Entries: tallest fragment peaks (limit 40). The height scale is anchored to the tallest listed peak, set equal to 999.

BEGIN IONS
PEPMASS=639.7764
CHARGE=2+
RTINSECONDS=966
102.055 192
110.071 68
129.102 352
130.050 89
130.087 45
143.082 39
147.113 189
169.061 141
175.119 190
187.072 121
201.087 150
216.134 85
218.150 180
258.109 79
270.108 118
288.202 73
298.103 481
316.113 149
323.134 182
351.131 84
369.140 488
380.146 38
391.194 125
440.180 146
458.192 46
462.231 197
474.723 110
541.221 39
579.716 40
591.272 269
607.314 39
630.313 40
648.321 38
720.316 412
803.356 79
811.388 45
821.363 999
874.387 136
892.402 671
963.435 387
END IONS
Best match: EGEAATEEASER
Probability: 99%
Modifications: none
Elemental formula: C49H79N15O25
Monoisotopic mass: 1277.5372 Da
Precursor error: +0.9 ppm
Cleavages seen: 9 of 11
Residues the ladder does not order: E1-G2, S10-E11
Fragment matches: 175.119 y1; 391.194 y3; 462.231 y4; 591.272 y5; 720.316 y6; 821.363 y7; 892.402 y8; 963.435 y9; 187.072 b2; 316.113 b3; 458.192 b5; 803.356 y7-H2O; 874.387 y8-H2O; 169.061 b2-H2O; 298.103 b3-H2O; 369.140 b4-H2O; 440.180 b5-H2O; 541.221 b6-H2O; 102.055 a1; 143.082 internal AA; 201.087 internal EA; 258.109 internal GEA

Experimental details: Peptides were generated by digestion with trypsin.